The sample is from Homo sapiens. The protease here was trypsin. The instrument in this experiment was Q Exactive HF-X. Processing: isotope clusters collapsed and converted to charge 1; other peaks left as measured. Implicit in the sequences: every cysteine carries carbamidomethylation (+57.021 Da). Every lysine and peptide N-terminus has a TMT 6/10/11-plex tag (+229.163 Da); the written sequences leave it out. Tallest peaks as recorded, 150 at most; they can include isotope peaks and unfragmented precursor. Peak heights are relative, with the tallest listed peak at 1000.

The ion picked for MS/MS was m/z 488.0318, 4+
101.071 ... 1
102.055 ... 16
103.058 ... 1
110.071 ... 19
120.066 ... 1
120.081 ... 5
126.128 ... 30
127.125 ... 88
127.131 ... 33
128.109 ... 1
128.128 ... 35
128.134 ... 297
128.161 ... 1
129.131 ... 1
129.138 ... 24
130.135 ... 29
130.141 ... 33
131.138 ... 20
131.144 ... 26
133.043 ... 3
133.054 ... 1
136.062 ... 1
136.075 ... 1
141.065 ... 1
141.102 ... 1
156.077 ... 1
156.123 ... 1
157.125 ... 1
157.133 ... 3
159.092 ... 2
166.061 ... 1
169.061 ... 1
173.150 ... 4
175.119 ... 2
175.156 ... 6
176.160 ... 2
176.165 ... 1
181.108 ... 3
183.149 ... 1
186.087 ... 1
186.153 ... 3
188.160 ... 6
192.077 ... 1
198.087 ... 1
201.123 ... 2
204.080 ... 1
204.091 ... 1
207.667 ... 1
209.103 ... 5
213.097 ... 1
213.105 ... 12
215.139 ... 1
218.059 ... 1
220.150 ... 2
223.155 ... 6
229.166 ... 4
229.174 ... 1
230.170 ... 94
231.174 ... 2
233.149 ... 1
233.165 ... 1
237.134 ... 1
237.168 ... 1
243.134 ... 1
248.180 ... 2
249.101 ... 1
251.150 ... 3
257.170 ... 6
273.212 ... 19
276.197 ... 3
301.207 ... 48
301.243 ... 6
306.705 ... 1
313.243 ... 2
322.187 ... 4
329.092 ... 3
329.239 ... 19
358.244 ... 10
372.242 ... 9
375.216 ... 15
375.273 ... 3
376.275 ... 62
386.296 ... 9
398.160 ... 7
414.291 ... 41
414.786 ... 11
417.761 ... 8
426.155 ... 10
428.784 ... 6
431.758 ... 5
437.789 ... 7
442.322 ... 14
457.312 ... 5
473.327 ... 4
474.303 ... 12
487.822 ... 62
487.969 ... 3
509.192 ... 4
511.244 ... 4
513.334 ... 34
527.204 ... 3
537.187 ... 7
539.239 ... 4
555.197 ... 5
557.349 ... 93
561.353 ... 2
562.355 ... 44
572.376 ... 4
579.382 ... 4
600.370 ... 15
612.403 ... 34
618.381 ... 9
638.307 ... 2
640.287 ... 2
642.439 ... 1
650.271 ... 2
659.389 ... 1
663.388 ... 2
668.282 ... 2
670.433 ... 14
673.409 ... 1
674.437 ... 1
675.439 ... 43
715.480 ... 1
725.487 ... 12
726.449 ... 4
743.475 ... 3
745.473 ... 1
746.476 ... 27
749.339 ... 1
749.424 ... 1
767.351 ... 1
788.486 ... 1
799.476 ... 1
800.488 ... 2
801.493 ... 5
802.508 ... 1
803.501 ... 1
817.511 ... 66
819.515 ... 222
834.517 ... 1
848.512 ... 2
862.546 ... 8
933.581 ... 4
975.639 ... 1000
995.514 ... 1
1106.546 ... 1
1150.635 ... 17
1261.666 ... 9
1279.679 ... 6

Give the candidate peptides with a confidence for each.
VIDIEGCAHIVHK (99%)

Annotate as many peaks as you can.
  102.055 E immonium
  103.058 E immonium isotope
  110.071 H immonium
  126.128 tag reporter
  127.125 tag reporter
  127.131 tag reporter
  128.128 tag reporter
  128.134 tag reporter
  129.131 tag reporter
  129.138 tag reporter
  130.135 tag reporter
  130.141 tag reporter
  131.138 tag reporter
  131.144 tag reporter
  133.043 C(cam) immonium
  230.170 whole tag
  231.174 whole tag isotope
  257.170 y2++
  301.243 a1
  306.705 y3++
  329.239 b1
  376.275 y1
  442.322 b2
  513.334 y2
  557.349 b3
  612.403 y3
  642.439 a4
  670.433 b4
  725.487 y4
  799.476 b5
  862.546 y5
  933.581 y6
  1150.635 y8
  1261.666 y9-H2O
  1279.679 y9

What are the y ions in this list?
y1, y2, y3, y4, y5, y6, y8 and y9.

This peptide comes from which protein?
Cystathionine gamma-lyase (CTH, P32929), residues 166 to 178.

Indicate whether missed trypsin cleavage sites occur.
The peptide contains none.

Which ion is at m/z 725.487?
The ion observed at m/z 725.487 is y4. It represents the last 4 residues (IVHK), charge 1+.